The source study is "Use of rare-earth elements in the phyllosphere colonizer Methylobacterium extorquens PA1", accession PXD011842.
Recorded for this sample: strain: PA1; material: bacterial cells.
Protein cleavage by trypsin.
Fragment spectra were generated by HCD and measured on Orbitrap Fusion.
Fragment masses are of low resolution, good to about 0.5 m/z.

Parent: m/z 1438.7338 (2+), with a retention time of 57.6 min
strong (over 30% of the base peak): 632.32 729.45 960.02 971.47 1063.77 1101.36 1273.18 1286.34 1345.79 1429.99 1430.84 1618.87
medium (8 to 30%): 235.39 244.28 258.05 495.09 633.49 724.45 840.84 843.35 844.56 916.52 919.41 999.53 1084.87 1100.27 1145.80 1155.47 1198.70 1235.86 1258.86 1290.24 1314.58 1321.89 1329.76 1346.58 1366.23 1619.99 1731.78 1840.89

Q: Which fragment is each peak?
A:
495.09,y4
632.32,y5 +H
729.45,y6 +P
843.35,y7 +N
971.47,y8 +K
1084.87,y9 +I
1198.70,y10 +N
1345.79,y11 +F
1618.87,y14 +ASD
1731.78,y15 +L
1101.36,y19^2
1235.86,y22^2 +GPD
1286.34,y23^2 +T
1321.89,y24^2 +A
235.39,b2 +AY
919.41,b9
1145.80,b11 +LL
1258.86,b12 +L
1329.76,b13 +A
1273.18,b23^2
1429.99,precursor-18^2
633.49,y5+i
1619.99,y14+i

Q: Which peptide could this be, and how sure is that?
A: AYATGPDKDLLLASDFNIKNPHYGQK - 99%

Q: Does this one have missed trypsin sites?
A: Yes: after K8 and K19 (2 in all).